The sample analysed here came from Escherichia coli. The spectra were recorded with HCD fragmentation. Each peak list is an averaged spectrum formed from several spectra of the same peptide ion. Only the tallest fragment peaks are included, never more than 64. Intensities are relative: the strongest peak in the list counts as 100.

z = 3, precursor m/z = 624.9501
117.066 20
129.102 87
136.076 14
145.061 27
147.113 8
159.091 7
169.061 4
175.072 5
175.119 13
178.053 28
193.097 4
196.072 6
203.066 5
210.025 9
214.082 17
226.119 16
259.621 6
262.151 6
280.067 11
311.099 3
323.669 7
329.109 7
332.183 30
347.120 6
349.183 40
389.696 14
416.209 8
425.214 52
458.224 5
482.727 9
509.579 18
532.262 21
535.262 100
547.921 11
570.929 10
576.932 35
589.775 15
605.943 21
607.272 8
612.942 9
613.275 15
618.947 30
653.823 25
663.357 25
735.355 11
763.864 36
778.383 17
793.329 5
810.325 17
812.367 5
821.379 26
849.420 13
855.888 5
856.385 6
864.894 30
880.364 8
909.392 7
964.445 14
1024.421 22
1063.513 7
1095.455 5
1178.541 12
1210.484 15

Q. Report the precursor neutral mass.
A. The m/z less the proton mass (1.00728), all multiplied by 3, is 1871.828 Da.

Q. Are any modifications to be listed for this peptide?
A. None to report.

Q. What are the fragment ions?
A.
mz,ion
175.12,y1
262.15,y2
349.18,y3
535.26,y4
663.36,y5
332.18,y5(2+)
778.38,y6
389.70,y6(2+)
849.42,y7
425.21,y7(2+)
964.45,y8
482.73,y8(2+)
1063.51,y9
532.26,y9(2+)
1178.54,y10
589.78,y10(2+)
653.82,y11(2+)
735.36,y12(2+)
763.86,y13(2+)
821.38,y14(2+)
547.92,y14(3+)
864.89,y15(2+)
576.93,y15(3+)
605.94,y16(3+)
145.06,b2
347.12,b4
810.33,b8
909.39,b9
1024.42,b10
1095.46,b11
1210.48,b12
259.62,y4-NH3(2+)
323.67,y5-NH3(2+)
416.21,y7-H2O(2+)
812.37,y14-H2O(2+)
855.89,y15-H2O(2+)
856.39,y15-NH3(2+)
214.08,b3-H2O
329.11,b4-H2O
117.07,a2
618.95,prec-H2O(3+)
175.07,internal-SS
203.07,internal-SD
458.22,internal-KDVD
136.08,imm Y
159.09,imm W

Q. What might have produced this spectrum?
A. GSSDGYKDVDADKWSSR [confident]